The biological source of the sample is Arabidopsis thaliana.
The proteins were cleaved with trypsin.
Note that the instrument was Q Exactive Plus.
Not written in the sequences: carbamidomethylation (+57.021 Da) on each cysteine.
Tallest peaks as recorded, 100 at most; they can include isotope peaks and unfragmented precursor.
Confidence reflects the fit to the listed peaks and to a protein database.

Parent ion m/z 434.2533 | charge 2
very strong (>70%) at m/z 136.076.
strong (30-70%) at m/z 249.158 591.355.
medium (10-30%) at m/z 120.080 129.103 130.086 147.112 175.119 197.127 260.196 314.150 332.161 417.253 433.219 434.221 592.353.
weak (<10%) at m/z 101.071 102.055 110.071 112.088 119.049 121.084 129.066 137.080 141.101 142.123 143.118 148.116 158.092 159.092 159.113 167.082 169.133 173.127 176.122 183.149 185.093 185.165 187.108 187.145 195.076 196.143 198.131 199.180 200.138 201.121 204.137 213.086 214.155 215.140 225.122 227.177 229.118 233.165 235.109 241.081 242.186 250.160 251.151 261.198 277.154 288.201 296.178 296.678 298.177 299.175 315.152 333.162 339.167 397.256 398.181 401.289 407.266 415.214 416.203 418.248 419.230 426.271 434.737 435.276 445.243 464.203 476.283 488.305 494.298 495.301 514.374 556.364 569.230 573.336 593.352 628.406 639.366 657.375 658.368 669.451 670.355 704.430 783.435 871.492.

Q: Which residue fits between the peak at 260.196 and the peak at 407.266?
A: Gap of 147.070 observed, consistent with residue mass 147.068 for phenylalanine (F).

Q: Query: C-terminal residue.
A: K = lysine.

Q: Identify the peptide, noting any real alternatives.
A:
1. YLPSFIK - 99%

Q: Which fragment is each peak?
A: [(136.08, "Y immonium"), (249.16, "a2"), (591.36, "y5"), (332.16, "internal-PSF"), (129.10, "y1-H2O"), (120.08, "F immonium"), (147.11, "y1"), (592.35, "y5 isotope"), (314.15, "internal-PSF-H2O"), (130.09, "y1-NH3"), (260.20, "y2"), (250.16, "a2 isotope"), (137.08, "Y immonium isotope"), (277.15, "b2"), (494.30, "y4"), (167.08, "internal-PS-H2O"), (185.09, "internal-PS"), (445.24, "internal-LPSF"), (407.27, "y3"), (296.18, "y5²⁺"), (333.16, "internal-PSF isotope"), (573.34, "y5-H2O"), (298.18, "internal-LPS"), (242.19, "y2-H2O"), (315.15, "internal-PSF-H2O isotope"), (296.68, "y5²⁺ isotope"), (495.30, "y4 isotope"), (593.35, "y5 2nd isotope"), (235.11, "internal-SF"), (121.08, "F immonium isotope"), (704.43, "y6"), (148.12, "y1 isotope"), (476.28, "y4-H2O"), (261.20, "y2 isotope")]

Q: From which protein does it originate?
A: Dolichol-phosphate mannosyltransferase subunit 1 (DPMS1, Q9LM93), residues 113 to 119; it is shared, with other genes numbering 3.

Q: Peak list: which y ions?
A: y1, y2, y3, y4, y5 and y6.

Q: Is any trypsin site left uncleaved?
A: No, none.